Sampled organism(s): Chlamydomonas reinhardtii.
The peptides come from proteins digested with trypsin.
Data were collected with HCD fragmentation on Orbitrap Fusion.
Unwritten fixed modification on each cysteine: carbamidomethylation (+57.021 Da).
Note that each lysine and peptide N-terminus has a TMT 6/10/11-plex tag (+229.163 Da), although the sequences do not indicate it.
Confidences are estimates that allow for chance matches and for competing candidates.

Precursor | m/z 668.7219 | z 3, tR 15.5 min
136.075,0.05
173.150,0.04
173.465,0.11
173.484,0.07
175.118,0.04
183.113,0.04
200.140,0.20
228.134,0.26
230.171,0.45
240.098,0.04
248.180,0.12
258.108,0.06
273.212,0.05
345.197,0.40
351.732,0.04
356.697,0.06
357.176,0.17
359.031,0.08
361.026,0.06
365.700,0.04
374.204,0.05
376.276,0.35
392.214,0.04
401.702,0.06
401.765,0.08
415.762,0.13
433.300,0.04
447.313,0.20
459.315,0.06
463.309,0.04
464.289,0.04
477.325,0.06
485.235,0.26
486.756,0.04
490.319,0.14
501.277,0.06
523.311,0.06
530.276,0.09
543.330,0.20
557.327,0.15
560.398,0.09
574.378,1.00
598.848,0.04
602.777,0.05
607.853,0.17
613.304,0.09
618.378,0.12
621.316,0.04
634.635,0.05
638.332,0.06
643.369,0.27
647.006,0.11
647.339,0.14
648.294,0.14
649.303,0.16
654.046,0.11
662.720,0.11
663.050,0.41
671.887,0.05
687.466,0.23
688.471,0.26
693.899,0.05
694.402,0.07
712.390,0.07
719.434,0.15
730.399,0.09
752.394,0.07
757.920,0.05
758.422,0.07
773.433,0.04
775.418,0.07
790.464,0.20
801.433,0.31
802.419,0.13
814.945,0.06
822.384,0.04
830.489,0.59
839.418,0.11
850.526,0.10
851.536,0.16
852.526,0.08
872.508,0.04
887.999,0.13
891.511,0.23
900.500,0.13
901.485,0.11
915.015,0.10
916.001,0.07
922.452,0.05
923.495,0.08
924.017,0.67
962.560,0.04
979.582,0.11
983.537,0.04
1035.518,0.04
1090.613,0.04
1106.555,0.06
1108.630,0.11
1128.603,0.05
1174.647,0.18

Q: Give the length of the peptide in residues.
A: The peptide has 11 residues.

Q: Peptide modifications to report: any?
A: Yes, the peptide bears deamidation on N1.

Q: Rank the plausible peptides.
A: N(deam)KQPWTATQNK (prob. 99%)

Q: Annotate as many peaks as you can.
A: 830.489 is y10++; 230.171 is cleaved tag; 663.050 is precursor-NH3+++; 345.197 is b1; 376.276 is y1; 643.369 is b7++; 891.511 is y6; 790.464 is y5; 1174.647 is y8; 607.853 is b6++; 557.327 is b5++; 490.319 is y2; 415.762 is b3++; 618.378 is y3; 662.720 is precursor-H2O+++; 694.402 is b8++ M+1; 758.422 is b9++ M+1; 814.945 is b10++; 693.899 is b8++; 757.920 is b9++; 351.732 is b2++; 598.848 is b6-H2O++; 773.433 is y5-NH3; 464.289 is b4++

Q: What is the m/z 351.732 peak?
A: Identity of m/z 351.732: b2++ - the first 2 residues (NK), charge 2+.

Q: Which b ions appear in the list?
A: b1, b2, b3, b4, b5, b6, b7, b8, b9 and b10.

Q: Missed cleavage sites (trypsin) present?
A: The enzyme failed to cut after K2, giving a count of 1.

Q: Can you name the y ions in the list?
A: y1, y2, y3, y5, y6, y8 and y10.